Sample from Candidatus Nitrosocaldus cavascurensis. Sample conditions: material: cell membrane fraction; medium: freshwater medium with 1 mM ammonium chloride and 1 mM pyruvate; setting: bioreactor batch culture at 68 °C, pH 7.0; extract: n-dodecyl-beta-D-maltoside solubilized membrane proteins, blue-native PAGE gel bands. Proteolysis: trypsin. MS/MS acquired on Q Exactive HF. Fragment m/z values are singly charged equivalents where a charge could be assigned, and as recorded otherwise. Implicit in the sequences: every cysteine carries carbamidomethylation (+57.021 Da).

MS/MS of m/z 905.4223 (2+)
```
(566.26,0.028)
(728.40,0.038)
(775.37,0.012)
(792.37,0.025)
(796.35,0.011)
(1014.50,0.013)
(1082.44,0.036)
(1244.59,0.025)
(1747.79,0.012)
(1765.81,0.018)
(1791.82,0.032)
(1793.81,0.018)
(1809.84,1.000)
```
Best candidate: IAFPDTEGNDSANIAPR with a sodium ion in place of a proton (+21.982 Da); the site is not settled
Confidence: 40%
Close rivals: none in contention
Measured neutral mass: 1808.830 Da
Fragment matches: [(566.26, "b5"), (728.40, "y7"), (796.35, "b7"), (1014.50, "y10"), (1082.44, "b10"), (1244.59, "y12"), (1809.84, "p")]